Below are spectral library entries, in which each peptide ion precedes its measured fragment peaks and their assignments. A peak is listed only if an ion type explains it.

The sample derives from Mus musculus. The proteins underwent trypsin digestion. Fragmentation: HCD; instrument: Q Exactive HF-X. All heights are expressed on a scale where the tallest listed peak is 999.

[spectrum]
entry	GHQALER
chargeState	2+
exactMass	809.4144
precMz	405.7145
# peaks
84.045 / 12 (immonium E-H2O);
86.097 / 42 (immonium L/I);
110.072 / 193 (immonium H);
167.093 / 452 (a2);
175.120 / 259 (y1);
195.088 / 999 (b2);
200.103 / 21 (int(QA));
266.126 / 22 (int(HQ));
287.135 / 39 (y2-NH3);
323.147 / 86 (b3);
377.205 / 131 (y6 2+);
397.201 / 62 (parent-NH3 2+);
417.247 / 58 (y3);
488.284 / 315 (y4);
507.263 / 11 (b5);
598.330 / 85 (y5-H2O);
599.317 / 147 (y5-NH3);
616.343 / 519 (y5)
Estimated confidence: very high

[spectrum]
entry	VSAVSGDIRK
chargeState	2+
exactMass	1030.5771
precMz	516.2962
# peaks
72.081 / 421 (immonium V);
84.081 / 581 (immonium K-NH3);
86.097 / 665 (immonium L/I);
129.102 / 999 (y1-H2O);
130.087 / 368 (y1-NH3);
147.113 / 591 (y1);
240.134 / 398 (b3-H2O);
258.145 / 317 (b3);
416.298 / 195 (y3);
423.244 / 83 (y8 2+);
466.762 / 101 (y9 2+);
675.378 / 357 (y6);
774.446 / 95 (y7);
845.485 / 91 (y8);
932.515 / 64 (y9)
Estimated confidence: very high